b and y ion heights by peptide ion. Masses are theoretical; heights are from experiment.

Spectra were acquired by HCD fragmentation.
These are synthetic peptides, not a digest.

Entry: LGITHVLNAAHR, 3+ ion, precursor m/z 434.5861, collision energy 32
156.593   3% y2++
171.113   18% b2
175.119   44% y1
192.111   2% y3++
227.630   3% y4++
261.655   4% b5++
284.197   1% b3
284.651   2% y5++
311.190   2% b6++
312.178   20% y2
341.193   2% y6++
383.215   23% y3
390.727   1% y7++
424.753   1% b8++
454.252   26% y4
459.257   54% y8++
509.781   46% y9++
522.303   11% b5
566.323   11% y10++
568.295   55% y5
594.833   79% y11++
621.372   17% b6
681.379   100% y6
734.456   2% b7
780.448   64% y7
848.499   2% b8
917.506   15% y8
919.536   3% b9
1018.554   6% y9

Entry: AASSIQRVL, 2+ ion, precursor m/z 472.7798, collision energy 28
132.102   8% y1
143.081   53% b2
230.114   13% b3
231.170   4% y2
314.711   14% y5++
317.146   4% b4
357.698   6% b7++
358.227   4% y6++
387.271   23% y3
401.743   9% y7++
407.233   2% b8++
430.230   2% b5
437.261   2% y8++
515.330   96% y4
628.414   46% y5
714.389   7% b7
715.446   50% y6
802.478   100% y7
813.458   5% b8
873.515   7% y8

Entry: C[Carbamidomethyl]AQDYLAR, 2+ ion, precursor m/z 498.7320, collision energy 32
175.119   26% y1
232.075   36% b2
246.156   26% y2
359.240   23% y3
360.134   14% b3
475.161   4% b4
522.303   53% y4
637.330   66% y5
765.389   100% y6
836.426   32% y7

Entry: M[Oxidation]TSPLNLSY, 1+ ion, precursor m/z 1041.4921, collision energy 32
249.090   100% b2
336.122   31% b3
433.175   13% b4
546.259   21% b5
660.302   18% b6
706.377   65% y6
773.386   30% b7
793.409   11% y7

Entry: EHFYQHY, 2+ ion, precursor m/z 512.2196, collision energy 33
182.081   44% y1
267.109   14% b2
319.140   100% y2
414.177   58% b3
421.683   18% b6++
447.199   24% y3
577.241   19% b4
610.262   53% y4
705.299   31% b5
842.358   11% b6

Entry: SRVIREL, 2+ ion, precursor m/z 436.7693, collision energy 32
132.102   30% y1
244.140   28% b2
261.145   3% y2
306.701   48% b5++
343.209   18% b3
371.222   32% b6++
393.253   8% y6++
417.246   33% y3
456.293   43% b4
530.330   53% y4
629.398   100% y5

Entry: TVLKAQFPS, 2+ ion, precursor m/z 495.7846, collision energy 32
201.123   30% b2
203.103   100% y2
314.207   3% b3
350.171   9% y3
442.302   2% b4
513.340   5% b5
641.398   13% b6
677.362   7% y6
788.466   17% b7
790.446   22% y7